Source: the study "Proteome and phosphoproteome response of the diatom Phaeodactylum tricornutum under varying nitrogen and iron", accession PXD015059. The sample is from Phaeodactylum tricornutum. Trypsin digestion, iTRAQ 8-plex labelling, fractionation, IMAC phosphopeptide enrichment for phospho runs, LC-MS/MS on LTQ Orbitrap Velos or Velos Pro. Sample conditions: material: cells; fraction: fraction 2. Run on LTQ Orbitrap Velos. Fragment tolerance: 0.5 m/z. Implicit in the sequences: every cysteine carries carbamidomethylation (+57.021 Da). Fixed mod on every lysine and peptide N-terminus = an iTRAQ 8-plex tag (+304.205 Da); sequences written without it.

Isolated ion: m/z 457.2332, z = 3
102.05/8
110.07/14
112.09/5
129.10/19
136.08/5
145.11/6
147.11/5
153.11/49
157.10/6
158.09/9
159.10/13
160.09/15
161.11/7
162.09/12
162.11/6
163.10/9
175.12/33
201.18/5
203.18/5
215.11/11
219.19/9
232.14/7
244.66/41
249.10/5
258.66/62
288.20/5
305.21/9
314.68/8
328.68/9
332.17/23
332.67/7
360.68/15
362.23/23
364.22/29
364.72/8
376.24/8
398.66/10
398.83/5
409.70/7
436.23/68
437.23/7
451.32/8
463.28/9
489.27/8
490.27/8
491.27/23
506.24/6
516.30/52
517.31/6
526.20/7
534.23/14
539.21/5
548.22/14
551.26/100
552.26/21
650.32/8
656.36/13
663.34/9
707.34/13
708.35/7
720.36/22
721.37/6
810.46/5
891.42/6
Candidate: WTARDM(ox)GGR
Match confidence: 0.99
Not ruled out: none close
Modified residues: oxidation on M6
Molecular formula: C50[13C]7H92N19[15N]O17S
Monoisotopic mass: 1368.6875 Da
Error: -7.1 ppm
Bonds covered: 7 of 8
Peaks accounted for:
145.11	y3^2
157.10	y1-H2O
158.09	y1-NH3
159.10	imm W
175.12	y1
215.11	y2-NH3
232.14	y2
436.23	y4
437.23	y4 M+1
451.32	parent-H2O^3
463.28	a1
491.27	b1
534.23	y5-NH3
551.26	y5
552.26	y5 M+1
663.34	b3
707.34	y6
708.35	y6 M+1